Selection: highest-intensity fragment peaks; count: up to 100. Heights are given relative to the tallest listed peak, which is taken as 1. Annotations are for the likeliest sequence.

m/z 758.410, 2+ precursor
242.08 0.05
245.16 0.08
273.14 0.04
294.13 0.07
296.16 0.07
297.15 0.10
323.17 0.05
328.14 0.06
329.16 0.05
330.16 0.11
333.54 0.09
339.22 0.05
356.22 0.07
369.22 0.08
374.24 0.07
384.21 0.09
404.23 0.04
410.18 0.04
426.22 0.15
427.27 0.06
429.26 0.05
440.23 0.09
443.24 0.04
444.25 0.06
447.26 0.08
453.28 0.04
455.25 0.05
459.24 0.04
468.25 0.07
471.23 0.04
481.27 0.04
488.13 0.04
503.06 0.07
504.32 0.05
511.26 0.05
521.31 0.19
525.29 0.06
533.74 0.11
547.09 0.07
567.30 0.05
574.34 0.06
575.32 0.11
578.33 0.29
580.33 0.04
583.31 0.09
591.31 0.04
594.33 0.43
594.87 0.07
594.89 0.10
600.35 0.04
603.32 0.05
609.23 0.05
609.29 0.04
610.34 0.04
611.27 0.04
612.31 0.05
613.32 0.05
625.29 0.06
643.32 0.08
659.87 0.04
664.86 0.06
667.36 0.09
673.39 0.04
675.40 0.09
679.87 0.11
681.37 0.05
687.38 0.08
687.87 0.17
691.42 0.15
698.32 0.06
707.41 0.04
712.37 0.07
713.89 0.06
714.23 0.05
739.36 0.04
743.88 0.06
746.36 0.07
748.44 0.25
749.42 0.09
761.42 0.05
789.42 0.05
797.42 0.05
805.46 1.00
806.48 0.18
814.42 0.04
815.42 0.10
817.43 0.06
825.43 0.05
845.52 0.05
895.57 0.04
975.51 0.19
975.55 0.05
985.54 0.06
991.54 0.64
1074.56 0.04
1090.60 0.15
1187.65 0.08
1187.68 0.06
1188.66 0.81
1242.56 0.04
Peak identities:
ion	m/z
y9	805.46
y10	991.54
y12++	594.33
y6	578.33
y8	748.44
y5	521.31
y11	1090.60
b4	426.22
y7	691.42
y13++	687.38
y12	1187.65
y4	374.24
b5	525.29
b3	329.16
First choice: AAWPVWGGLGFGLGK
P(correct): 99%
Matched intensity: 36%
Backbone bonds with an ion: 10 of 14
Order not shown by the fragments: G12-K15

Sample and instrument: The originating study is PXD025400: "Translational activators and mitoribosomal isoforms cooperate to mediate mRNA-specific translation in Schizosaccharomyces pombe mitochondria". organism=Schizosaccharomyces pombe 927. The study identifies translational activators (Cbp7, Cbp8) and partners controlling Cytb and Cox1 synthesis in fission yeast mitochondria. cMyc-tagged Cbp7, Mrh5 and Ppr4 were immunoprecipitated from mitochondrial extracts, with an untagged wild type as control, and co-purifying proteins were identified by LC-MS/MS. Recorded for this sample: material: mitochondria; extract: anti-cMyc immunoprecipitate. The peptides come from proteins digested with trypsin. Run on timsTOF Pro.